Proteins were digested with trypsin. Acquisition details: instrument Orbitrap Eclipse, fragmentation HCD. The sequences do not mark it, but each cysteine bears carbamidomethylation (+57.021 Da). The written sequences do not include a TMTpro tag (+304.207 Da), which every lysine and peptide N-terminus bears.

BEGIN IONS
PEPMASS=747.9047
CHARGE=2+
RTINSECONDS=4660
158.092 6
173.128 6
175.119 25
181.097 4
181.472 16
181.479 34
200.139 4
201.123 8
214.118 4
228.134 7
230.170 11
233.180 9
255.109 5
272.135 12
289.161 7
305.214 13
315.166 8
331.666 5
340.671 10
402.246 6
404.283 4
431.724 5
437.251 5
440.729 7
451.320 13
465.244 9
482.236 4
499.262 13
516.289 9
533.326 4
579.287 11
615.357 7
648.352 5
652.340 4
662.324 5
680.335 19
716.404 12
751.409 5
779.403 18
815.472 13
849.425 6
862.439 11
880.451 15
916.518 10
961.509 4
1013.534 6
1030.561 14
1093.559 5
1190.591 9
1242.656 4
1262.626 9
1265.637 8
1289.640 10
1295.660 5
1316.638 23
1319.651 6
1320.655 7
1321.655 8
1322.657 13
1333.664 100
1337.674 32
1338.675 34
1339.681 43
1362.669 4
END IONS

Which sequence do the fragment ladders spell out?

The uncharged mass of the precursor at m/z 747.9047 (2+) is 1493.795 Da.

y ladder as read from the C-terminus, with water plus a proton (19.018) as the base:
y1 175.119: +156.101 = R
y2 289.161: +114.042 = N
y3 402.246: +113.085 = L/I
y4 516.289: +114.043 = N
y5 615.357: +99.068 = V
y6 716.404: +101.047 = T
y7 815.472: +99.068 = V
y8 916.518: +101.046 = T
y9 1030.561: +114.043 = N
Between the last y ion and the whole peptide (MH+): 464.24 = C(+57.02) with the terminal +304.21

For the b series, read from the N-terminus and start from a proton (1.007):
b1 465.244: +464.237 = C(+57.02) with the terminal +304.21
b2 579.287: +114.043 = N
b3 680.335: +101.048 = T
b4 779.403: +99.068 = V
b5 880.451: +101.048 = T
b7 1093.559: +213.108 = possibly G + R, or N + V
Gap between the last b ion and the whole peptide (MH+, less water): 383.23 = a gap (residues unknown)

We match the spectrum to CNTVTVNLNR, calculated mass 1493.795 Da. The mass differences alone cannot distinguish L from I.

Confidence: 99%
Explained peaks:
y1-NH3 158.092
y1 175.119
y2-NH3 272.135
y2 289.161
whole tag 305.214
int. NTV 315.166
y3 402.246
a1 437.251
b1 465.244
y4-NH3 499.262
y4 516.289
b2 579.287
y5 615.357
a3 652.340
b3-H2O 662.324
b3 680.335
y6 716.404
a4 751.409
b4 779.403
y7 815.472
b5-H2O 862.439
b5 880.451
y8 916.518
b6-H2O 961.509
y9-NH3 1013.534
y9 1030.561
b7 1093.559